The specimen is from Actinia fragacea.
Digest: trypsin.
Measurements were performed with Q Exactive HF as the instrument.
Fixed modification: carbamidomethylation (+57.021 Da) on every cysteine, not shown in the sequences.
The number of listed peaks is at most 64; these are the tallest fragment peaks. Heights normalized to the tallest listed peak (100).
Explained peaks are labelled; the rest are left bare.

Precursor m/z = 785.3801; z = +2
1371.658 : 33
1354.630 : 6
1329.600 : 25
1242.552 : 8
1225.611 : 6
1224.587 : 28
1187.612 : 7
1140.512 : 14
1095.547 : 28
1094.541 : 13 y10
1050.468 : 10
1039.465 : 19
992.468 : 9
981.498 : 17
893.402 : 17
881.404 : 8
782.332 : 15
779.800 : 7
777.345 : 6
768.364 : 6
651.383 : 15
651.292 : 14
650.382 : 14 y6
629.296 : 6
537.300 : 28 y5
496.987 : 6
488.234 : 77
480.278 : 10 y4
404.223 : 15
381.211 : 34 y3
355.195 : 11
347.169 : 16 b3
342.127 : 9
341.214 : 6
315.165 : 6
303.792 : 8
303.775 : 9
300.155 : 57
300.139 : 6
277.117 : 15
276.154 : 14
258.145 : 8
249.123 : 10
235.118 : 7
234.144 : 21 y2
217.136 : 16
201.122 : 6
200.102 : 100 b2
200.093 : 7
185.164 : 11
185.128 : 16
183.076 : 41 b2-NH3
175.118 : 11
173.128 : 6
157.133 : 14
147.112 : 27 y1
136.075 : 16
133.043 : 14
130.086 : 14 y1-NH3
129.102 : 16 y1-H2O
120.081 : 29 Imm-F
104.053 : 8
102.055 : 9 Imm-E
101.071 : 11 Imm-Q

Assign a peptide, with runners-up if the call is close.
1. AQFENSNEIGVFSK	99%
Further peaks fit a co-eluting peptide: LADMTGTVMYPDEK/2 at m/z 785.86, with b2 at 185.128, y2 at 276.154, b3 at 300.155, y4 at 488.234, y5 at 651.292, y6 at 782.332, y7 at 881.404, y9 at 1039.465, y10 at 1140.512